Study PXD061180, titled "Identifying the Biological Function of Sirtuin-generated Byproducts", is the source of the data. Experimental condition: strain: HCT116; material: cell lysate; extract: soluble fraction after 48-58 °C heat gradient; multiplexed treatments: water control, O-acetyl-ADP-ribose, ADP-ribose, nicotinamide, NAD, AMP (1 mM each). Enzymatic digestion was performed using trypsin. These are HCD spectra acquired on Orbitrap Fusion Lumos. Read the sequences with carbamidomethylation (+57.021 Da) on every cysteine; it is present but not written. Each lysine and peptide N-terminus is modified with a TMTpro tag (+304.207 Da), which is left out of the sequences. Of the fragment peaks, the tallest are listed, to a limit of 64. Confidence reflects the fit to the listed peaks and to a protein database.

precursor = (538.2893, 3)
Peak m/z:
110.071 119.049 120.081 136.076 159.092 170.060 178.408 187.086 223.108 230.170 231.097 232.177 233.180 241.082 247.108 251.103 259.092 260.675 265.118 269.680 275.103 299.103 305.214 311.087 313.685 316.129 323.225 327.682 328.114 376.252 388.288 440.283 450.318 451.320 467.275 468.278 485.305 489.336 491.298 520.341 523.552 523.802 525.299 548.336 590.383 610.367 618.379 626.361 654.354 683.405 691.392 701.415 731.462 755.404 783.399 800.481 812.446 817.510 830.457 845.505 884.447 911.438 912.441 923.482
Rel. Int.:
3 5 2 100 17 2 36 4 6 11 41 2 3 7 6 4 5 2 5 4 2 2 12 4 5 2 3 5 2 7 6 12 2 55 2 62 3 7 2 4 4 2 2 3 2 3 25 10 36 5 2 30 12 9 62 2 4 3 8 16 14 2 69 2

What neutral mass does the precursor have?
1611.846 Da, calculated as (m/z − 1.00728) × 3.

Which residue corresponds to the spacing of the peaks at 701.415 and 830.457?
Gap: 129.042 | Match: glutamate (E) | Residue mass: 129.043

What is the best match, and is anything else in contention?
YWEEYSK (almost certain)

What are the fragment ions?
136.076,imm(Y)
159.092,imm(W)
223.108,int(YS-CO)
231.097,int(EE-CO)
241.082,int(EE-H2O)
251.103,int(YS)
259.092,int(EE)
260.675,y2-H2O^2+
269.680,y2^2+
305.214,intact tag
316.129,int(WE)
440.283,a1
451.320,y1
468.278,b1
520.341,y2-H2O
626.361,a2
654.354,b2
683.405,y3-H2O
701.415,y3
755.404,a3
783.399,b3
812.446,y4-H2O
830.457,y4
884.447,a4
912.441,b4